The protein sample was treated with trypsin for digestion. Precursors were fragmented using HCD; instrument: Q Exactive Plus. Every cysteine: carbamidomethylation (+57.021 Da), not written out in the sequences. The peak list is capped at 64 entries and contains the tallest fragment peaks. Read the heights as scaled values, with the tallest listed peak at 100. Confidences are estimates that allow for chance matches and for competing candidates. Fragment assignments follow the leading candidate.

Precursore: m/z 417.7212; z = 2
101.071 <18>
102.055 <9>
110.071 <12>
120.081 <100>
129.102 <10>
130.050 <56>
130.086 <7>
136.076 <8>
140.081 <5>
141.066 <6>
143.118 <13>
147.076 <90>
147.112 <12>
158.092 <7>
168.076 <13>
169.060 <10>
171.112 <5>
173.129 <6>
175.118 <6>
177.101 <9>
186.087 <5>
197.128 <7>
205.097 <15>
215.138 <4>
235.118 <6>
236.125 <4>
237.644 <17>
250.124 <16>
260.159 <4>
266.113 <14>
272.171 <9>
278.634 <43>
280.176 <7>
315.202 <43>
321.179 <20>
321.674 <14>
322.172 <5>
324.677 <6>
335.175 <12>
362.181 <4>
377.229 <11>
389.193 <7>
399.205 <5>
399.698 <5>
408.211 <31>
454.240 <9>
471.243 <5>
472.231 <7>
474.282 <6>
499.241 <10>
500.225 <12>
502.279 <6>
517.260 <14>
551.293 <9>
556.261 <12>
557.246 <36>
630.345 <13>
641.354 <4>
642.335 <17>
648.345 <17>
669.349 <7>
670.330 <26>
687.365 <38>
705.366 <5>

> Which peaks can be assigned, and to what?
120.081 = imm(F), 129.102 = y1-18, 130.086 = y1-17, 147.112 = y1, 177.101 = a2, 205.097 = b2, 315.202 = y3, 517.260 = y5, 630.345 = y6, 669.349 = y7-18, 687.365 = y7

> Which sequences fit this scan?
FGLSDPAK, probability 0.99

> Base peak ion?
m/z 120.081 is imm(F): the immonium ion of phenylalanine.

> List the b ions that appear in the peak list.
b2.